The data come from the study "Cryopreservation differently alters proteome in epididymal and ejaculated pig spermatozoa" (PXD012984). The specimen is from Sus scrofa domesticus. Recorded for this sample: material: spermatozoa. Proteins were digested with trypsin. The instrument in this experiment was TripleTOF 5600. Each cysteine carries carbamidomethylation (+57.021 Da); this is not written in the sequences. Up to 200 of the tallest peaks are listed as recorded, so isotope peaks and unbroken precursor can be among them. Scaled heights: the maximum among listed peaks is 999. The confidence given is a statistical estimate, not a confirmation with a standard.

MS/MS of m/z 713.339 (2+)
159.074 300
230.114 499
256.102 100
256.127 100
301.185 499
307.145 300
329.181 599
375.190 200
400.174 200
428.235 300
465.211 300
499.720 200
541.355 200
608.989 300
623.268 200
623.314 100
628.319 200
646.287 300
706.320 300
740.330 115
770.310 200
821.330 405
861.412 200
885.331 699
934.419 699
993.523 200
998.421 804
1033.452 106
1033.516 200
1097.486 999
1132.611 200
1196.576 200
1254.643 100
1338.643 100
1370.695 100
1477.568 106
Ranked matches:
  TGAVVIDM[+15.9949]GTGTCK - 99%
Elemental formula: C57H100N16O22S2
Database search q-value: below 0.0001
Protein's organism: Sus scrofa
Measured neutral mass: 1424.663 Da
Peaks accounted for:
- b2, 159.074
- b3, 230.114
- a4, 301.185
- y2, 307.145
- b4, 329.181
- y4, 465.211
- y9++, 499.720
- y6, 623.268
- y7-CH4SO, 706.320
- y7, 770.310
- y8, 885.331
- y9, 998.421
- y10, 1097.486
- y11, 1196.576